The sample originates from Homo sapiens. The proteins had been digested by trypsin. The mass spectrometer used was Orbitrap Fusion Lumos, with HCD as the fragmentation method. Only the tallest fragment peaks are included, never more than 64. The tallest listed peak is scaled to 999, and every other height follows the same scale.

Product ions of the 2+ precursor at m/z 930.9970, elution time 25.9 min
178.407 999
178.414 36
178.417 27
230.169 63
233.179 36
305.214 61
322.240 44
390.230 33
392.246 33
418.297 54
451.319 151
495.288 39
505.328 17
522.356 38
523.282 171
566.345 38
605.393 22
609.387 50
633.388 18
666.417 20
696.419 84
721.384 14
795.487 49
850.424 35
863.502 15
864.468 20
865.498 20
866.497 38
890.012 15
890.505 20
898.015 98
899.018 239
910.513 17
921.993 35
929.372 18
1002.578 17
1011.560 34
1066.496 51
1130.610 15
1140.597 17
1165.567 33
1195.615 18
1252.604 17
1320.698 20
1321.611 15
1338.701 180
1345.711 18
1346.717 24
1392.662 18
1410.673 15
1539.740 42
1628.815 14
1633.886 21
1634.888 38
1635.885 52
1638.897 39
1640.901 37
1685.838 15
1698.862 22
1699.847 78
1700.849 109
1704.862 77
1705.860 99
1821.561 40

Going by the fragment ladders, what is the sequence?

Neutral mass 1859.979 Da (precursor m/z 930.9970, 2+).

y series, read from the C-terminus, starting from water plus a proton (19.018):
y1 451.319: +432.301 = K(+304.21)
y2 522.356: +71.037 = A
y3 609.387: +87.031 = S
y4 696.419: +87.032 = S
y5 795.487: +99.068 = V
y6 910.513: +115.026 = D
y7 1011.560: +101.047 = T
y8 1140.597: +129.037 = E
y10 1338.701: +198.104 = a gap (could be P + T, in either order)
Taking the last y ion from MH+ leaves 522.29 = a gap (could be A + M(+15.99), or M + S, after taking off the terminal +304.21, in either order)

The b ions, taken from the N-terminus, build up from a proton (1.007):
b ion 523.282: +522.275 = a gap (could be A + M(+15.99), or M + S, after taking off the terminal +304.21, in either order)
b ion 721.384: +198.102 = a gap (could be P + T, in either order)
b ion 850.424: +129.040 = E
b ion 1066.496: +216.072 = a gap (could be D + T, or E + S, in either order)
b ion 1165.567: +99.071 = V
b ion 1252.604: +87.037 = S
b ion 1410.673: +158.069 = a gap (could be A + S, or G + T, in either order)
Remainder from the last b ion to MH+ minus water: 432.30 = K(+304.21)

What the steps support is (522.275 Da)(198.102 Da)ETDVSSAK[+304.2071]; they leave the rest open.

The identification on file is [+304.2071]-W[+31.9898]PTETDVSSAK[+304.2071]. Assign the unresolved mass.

[+304.2071]-W[+31.9898] weighs 522.276, for the gap of 522.275.
PT weighs 198.100, for the gap of 198.102.
The whole peptide comes to 1859.976 Da, against 1859.979 measured.

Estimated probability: 90%
Annotated peaks: 451.319 y1, 522.356 y2, 609.387 y3, 696.419 y4, 795.487 y5, 910.513 y6, 1011.560 y7, 1140.597 y8, 1338.701 y10, 523.282 b1, 721.384 b3, 850.424 b4, 1066.496 b6, 1165.567 b7, 1252.604 b8, 1410.673 b10, 505.328 y2-NH3, 1320.698 y10-H2O, 1321.611 b9-H2O, 1392.662 b10-H2O, 495.288 a1, 921.993 prec-H2O^2+, 305.214 whole tag